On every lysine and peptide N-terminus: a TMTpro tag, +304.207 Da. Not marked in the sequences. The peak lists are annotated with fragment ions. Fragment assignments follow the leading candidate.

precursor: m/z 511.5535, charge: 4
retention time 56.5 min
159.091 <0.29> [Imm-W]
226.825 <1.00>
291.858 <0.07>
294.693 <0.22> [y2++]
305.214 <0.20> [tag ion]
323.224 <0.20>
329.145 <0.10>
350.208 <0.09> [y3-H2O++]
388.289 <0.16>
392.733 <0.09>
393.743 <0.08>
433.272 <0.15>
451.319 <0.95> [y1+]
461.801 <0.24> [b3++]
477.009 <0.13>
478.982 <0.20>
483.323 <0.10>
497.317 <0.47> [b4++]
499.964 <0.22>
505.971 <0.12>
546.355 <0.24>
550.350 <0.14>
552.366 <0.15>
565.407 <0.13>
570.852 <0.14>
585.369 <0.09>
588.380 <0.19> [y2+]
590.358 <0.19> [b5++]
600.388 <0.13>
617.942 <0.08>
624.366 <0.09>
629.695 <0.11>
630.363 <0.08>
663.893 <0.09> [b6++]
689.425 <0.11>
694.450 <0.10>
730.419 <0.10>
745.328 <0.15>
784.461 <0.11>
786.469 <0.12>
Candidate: KANAWFEHK 99%
PTMs: only the fixed ones
Elemental formula: C77[13C]21H150N18[15N]6O22
Mass error: -1.7 ppm
Share of listed intensity explained: 39%
Order not shown by the fragments: K1-N3

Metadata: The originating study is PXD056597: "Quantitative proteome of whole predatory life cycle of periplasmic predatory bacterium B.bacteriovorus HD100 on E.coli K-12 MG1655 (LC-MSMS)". The material is from Bdellovibrio bacteriovorus HD100. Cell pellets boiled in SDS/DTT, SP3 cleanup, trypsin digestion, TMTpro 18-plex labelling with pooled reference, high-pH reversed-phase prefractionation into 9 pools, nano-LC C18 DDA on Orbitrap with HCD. Sample conditions: strain: HD100 and K-12 MG1655; material: cell pellet; genotype: wild type; medium: Ca/HEPES buffer. Digestion of the proteins employed trypsin. Acquisition was done on Orbitrap Fusion Lumos.